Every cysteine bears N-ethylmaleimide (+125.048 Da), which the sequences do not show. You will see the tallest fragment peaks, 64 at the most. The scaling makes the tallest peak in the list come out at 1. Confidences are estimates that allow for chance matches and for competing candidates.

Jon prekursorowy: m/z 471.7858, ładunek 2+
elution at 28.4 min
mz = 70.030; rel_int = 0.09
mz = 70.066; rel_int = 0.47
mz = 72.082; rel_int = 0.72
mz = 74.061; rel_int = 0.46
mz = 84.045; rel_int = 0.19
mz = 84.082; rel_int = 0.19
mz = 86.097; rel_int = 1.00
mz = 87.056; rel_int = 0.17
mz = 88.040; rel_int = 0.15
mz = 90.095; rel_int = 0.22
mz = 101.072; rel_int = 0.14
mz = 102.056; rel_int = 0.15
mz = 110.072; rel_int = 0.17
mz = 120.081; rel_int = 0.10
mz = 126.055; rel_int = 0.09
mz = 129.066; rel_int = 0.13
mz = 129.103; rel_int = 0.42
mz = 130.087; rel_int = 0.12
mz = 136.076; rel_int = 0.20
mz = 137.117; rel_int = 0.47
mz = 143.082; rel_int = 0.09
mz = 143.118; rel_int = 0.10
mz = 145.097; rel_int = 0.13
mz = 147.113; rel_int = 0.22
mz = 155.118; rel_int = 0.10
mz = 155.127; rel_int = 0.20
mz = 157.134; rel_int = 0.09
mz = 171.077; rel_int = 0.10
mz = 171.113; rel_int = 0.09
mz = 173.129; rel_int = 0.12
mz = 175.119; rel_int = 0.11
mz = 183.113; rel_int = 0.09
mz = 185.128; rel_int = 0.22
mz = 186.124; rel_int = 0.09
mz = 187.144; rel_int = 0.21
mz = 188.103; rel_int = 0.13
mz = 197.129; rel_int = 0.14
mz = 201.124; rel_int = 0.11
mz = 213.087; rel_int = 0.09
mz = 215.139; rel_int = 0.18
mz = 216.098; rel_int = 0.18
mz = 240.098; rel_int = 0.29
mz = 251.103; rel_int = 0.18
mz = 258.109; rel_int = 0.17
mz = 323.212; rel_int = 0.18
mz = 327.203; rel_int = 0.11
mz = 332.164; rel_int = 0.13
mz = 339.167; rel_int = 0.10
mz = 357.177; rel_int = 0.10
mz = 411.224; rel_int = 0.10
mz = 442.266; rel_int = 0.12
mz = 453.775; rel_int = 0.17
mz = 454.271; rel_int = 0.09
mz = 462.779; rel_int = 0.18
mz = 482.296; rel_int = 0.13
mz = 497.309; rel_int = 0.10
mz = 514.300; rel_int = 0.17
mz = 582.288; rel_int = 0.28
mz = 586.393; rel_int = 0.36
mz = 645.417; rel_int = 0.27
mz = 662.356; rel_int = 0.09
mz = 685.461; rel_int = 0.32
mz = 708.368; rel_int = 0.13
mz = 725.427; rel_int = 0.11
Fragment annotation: nothing assigned
Assignment: none found

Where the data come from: The sample analysed here came from Drosophila melanogaster. The digest was prepared with trypsin. Acquisition: HCD on Q Exactive Plus.